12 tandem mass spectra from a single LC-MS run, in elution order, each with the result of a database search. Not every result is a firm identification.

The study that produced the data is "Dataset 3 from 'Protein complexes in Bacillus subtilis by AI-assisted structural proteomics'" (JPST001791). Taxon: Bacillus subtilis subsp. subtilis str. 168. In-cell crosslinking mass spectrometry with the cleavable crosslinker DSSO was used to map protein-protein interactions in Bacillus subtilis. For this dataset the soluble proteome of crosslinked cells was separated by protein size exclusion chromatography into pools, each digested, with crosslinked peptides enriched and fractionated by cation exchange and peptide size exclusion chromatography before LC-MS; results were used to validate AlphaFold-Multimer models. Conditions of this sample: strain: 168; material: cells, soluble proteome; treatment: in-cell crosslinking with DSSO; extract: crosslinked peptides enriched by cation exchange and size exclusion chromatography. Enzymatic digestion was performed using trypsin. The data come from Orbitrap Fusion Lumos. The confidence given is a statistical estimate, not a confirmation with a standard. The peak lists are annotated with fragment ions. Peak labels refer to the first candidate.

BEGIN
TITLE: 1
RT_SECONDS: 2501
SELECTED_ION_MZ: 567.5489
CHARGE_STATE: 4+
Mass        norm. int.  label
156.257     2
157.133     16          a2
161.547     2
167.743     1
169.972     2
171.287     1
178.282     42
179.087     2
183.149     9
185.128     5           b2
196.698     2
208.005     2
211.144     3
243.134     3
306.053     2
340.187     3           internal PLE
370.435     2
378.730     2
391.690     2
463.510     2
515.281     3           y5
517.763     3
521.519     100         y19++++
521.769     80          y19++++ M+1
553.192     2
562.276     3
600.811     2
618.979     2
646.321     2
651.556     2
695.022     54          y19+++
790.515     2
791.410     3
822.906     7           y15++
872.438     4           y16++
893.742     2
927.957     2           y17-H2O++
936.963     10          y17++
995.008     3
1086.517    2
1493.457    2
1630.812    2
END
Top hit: AIPLEVSGPFHSELM(+15.99)KPAAEK, 90%
Matched intensity: 72%
Bonds covered: 5 of 20
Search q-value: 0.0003
Source protein: Malonyl CoA-acyl carrier protein transacylase (fabD, P71019)
Position in protein: 191-211
Residues the ladder does not order: A1-I2, P3-L4, S7-K16, P17-K21

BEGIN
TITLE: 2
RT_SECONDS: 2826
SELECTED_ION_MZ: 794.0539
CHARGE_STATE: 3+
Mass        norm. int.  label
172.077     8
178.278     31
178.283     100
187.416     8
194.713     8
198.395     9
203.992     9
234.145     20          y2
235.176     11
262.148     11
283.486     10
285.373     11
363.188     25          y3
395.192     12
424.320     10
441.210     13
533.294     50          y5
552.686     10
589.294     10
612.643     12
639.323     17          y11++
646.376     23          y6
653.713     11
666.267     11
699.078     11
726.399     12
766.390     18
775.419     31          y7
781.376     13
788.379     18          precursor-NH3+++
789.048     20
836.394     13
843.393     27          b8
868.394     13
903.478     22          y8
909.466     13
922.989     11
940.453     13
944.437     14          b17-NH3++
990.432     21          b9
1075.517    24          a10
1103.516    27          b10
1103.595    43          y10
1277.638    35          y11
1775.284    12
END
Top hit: LRGEESNGM[+15.9949]IC[+71.0371]SLQELGIESK, 90%
Source protein: Phenylalanine--tRNA ligase beta subunit (pheT, P17922)
Position in protein: 111-131

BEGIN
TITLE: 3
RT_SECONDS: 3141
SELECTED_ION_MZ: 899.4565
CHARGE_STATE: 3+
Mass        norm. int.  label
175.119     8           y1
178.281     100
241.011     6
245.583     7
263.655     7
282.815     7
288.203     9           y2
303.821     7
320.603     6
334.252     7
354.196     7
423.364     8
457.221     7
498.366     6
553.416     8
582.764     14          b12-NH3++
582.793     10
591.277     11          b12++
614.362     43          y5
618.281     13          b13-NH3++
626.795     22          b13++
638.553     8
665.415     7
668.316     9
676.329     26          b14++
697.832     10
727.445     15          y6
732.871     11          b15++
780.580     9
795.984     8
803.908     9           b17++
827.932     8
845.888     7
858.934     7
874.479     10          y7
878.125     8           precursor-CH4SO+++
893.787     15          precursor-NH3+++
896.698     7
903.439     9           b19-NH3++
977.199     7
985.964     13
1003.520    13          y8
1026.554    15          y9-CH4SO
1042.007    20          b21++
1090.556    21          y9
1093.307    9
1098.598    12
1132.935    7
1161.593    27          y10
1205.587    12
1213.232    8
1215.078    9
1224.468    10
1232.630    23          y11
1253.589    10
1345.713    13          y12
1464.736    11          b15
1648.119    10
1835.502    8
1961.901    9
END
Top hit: GIAHAGFNGNNQAVIAASEM(+15.99)LPTQLR, 90%
Matched intensity: 48%
Bonds covered: 12 of 25
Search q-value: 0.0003
Source protein: Septum site-determining protein MinC (minC, Q01463)
Position in protein: 150-175
Residues the ladder does not order: G1-Q12, P22-Q24

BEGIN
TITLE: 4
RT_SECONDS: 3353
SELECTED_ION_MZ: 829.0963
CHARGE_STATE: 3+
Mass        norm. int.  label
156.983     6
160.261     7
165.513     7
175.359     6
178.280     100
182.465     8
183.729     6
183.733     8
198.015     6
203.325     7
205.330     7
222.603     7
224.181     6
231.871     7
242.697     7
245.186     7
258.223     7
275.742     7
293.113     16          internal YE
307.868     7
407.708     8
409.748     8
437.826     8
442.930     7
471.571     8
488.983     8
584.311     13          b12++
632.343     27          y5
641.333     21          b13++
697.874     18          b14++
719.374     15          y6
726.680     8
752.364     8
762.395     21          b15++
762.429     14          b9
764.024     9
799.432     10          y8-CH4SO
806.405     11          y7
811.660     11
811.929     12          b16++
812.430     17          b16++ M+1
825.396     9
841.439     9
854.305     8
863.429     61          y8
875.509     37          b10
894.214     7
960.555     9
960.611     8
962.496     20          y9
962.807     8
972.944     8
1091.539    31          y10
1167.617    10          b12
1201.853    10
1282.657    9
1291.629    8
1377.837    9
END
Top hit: AAGLHAAAVIYENIEVGSSPQM(+15.99)LK, 90%
Matched intensity: 47%
Bonds covered: 10 of 23
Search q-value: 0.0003
Source protein: Uncharacterized protein YhzB (yhzB, O31588)
Position in protein: 13-36
Residues the ladder does not order: A1-V9, Y11-E12, P20-K24

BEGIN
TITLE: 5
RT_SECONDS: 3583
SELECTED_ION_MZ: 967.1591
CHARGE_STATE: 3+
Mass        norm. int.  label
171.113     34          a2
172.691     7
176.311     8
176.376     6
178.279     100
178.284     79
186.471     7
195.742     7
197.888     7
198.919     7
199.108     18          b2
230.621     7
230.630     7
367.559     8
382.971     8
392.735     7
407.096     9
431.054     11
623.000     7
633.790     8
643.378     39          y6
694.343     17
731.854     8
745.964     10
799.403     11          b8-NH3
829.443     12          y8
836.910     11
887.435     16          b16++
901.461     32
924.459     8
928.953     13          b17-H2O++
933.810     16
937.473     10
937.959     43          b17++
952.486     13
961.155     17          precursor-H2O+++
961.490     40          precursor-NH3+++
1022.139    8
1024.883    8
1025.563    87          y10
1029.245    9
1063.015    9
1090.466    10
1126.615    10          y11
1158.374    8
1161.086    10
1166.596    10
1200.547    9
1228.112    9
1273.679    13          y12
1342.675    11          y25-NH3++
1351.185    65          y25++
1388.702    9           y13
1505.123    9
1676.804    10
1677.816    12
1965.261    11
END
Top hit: TPPGNIVHTGDFKFDFTPVGEPANLTK, 90%
Matched intensity: 44%
Bonds covered: 7 of 26
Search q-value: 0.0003
Source protein: Ribonuclease J1 (rnjA, Q45493)
Position in protein: 154-180
Residues the ladder does not order: T1-P2, P3-F14, P18-V19, G20-E21, P22-K27

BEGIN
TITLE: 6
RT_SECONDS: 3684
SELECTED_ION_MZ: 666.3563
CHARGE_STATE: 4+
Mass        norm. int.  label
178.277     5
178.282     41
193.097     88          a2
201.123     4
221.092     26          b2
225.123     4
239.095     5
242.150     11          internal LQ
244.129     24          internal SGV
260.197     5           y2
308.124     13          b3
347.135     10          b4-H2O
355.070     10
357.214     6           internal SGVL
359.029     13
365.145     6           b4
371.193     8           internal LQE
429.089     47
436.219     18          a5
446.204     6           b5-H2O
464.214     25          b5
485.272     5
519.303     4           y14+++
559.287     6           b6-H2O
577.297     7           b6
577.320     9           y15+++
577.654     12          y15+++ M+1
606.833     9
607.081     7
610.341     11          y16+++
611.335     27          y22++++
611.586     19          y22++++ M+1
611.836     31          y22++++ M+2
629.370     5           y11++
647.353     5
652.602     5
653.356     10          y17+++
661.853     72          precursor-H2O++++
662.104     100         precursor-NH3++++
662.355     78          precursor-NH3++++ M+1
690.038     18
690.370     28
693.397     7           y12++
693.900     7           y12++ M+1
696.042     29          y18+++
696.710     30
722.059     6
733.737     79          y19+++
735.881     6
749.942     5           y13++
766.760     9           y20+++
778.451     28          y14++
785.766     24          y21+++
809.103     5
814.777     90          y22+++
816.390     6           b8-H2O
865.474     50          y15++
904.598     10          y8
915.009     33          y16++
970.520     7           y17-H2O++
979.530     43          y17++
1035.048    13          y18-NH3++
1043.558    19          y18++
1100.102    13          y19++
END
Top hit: GYSGVLQEVC[+71.0371]GIQSHEPLHAIILK, 90%
Source protein: Mannitol-1-phosphate 5-dehydrogenase (mtlD, P42957)
Position in protein: 346-369

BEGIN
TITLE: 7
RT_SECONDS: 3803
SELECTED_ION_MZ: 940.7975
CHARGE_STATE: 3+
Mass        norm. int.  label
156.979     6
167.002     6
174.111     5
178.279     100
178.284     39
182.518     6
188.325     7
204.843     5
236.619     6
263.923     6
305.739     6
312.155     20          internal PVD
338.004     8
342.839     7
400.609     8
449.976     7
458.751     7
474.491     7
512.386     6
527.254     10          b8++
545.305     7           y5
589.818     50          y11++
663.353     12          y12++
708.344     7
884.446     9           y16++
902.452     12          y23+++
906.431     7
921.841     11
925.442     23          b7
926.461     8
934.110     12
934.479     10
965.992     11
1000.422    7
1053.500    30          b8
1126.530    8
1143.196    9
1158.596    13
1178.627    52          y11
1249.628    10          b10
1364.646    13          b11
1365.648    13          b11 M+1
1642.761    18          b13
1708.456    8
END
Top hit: DYRVDYIQPVDMFPQTAHVEAVAR, 90%
Matched intensity: 44%
Bonds covered: 8 of 23
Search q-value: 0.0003
Source protein: Uncharacterized RNA methyltransferase YfjO (yfjO, O31545)
Position in protein: 436-459
Residues the ladder does not order: Y2-I7, P9-V10, P14-V19, E20-R24

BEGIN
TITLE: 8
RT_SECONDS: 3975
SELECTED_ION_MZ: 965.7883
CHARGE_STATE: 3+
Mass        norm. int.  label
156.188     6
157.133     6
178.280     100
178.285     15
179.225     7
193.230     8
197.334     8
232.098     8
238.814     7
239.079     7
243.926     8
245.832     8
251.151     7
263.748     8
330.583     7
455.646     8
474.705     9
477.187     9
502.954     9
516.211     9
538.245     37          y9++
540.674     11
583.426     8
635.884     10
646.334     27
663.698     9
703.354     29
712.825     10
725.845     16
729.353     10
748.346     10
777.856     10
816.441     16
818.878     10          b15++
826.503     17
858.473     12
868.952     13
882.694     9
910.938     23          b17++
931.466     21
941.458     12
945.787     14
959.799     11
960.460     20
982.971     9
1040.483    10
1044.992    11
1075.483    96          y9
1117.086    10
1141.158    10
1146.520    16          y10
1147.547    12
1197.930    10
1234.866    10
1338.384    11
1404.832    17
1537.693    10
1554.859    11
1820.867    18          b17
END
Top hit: GEPTLELNDKGGYFDLAPTDLGENC[+71.0371]R, 60%; else other, 40%
Looks chimeric with: ETISKEDVTYEEAIENIDIGGPGM(+15.99)LR, 3+, precursor 965.80. Ions: 646.334 = y6 | 703.354 = y7 | 816.441 = y8 | 931.466 = y9

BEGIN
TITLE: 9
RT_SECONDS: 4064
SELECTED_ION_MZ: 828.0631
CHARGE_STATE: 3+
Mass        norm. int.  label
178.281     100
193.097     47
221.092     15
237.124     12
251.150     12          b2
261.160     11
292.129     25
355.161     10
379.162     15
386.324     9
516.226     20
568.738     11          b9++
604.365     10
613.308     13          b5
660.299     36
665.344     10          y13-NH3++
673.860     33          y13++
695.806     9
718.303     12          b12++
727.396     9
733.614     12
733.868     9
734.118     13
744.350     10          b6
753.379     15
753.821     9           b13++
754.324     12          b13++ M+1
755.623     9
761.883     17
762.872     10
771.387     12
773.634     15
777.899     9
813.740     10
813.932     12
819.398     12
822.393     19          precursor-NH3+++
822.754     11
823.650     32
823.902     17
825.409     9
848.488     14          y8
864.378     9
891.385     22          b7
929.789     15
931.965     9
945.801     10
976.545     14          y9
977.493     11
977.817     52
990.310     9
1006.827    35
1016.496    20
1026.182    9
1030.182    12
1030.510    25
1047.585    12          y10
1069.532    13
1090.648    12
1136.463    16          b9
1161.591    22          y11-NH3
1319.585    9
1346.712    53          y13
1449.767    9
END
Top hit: IHQYAMM[+15.9949]C[+71.0371]APAMAQFAALEGLK, 85%; else other, 15%
Source protein: Putative aminotransferase YugH (yugH, Q795M6)
Position in protein: 259-280

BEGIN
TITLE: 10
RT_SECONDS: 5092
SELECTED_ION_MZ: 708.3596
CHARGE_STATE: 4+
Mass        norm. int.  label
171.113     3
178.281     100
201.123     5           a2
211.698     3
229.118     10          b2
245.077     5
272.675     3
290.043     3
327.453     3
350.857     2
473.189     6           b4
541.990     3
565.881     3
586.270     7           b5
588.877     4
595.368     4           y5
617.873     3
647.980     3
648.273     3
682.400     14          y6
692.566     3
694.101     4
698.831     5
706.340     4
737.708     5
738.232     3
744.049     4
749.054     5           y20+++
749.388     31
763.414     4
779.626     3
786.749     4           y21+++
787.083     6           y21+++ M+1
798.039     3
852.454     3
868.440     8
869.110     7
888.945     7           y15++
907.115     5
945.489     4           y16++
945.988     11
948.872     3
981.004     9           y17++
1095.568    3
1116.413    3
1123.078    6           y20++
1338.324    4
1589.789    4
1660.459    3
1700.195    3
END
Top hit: LDDEIGNLALEIDHMNQNISGILHR, 90%
Matched intensity: 24%
Bonds covered: 8 of 24
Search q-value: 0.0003
Source protein: HTH-type transcriptional regulator CueR (cueR, O07586)
Position in protein: 87-111
Residues the ladder does not order: L1-D2, D3-E4, G6-L8, E11-I19, G21-R25

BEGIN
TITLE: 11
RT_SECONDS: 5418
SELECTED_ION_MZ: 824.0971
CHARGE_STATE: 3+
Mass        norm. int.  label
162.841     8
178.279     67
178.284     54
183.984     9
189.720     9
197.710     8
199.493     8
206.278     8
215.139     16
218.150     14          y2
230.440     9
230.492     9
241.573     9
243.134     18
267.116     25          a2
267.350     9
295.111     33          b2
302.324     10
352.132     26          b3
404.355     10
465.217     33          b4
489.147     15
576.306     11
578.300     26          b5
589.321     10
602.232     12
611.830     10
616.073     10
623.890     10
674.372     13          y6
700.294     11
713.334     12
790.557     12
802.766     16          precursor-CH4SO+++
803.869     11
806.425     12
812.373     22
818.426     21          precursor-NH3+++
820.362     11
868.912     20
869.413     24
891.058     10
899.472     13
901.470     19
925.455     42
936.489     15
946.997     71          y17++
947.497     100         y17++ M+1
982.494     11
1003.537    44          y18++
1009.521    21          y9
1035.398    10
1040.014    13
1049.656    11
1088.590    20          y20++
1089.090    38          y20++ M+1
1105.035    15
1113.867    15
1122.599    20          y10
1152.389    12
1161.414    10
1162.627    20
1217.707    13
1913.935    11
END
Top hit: M(+15.99)FGLLPSSLKEEITSFVLEDAK, 90%
Matched intensity: 42%
Bonds covered: 8 of 21
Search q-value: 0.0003
Source protein: 2-hydroxy-3-keto-5-methylthiopentenyl-1-phosphate phosphatase (mtnX, O31667)
Position in protein: 55-76
Residues the ladder does not order: M1-F2, P6-E12, T14-F16, V17-D20, A21-K22

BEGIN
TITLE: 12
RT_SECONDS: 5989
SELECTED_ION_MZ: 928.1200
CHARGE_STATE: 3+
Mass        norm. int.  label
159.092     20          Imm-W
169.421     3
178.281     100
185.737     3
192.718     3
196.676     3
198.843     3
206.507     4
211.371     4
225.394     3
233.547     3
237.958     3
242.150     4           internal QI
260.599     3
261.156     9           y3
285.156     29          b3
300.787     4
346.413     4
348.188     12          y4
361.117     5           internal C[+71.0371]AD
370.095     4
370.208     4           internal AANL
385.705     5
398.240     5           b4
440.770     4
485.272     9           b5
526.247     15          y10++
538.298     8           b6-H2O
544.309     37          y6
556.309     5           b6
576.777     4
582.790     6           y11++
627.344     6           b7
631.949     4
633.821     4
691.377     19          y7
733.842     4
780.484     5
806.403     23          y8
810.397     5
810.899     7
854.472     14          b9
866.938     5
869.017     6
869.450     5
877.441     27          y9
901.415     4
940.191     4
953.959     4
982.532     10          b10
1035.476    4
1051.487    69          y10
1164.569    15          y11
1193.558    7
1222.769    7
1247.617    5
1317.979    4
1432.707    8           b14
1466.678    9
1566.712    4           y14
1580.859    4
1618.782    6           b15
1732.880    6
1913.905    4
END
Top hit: GVQISAANLQSFTDWIC[+71.0371]ADFPVSGGK, 90%
Source protein: D-alanine--D-alanyl carrier protein ligase (dltA, P39581)
Position in protein: 160-185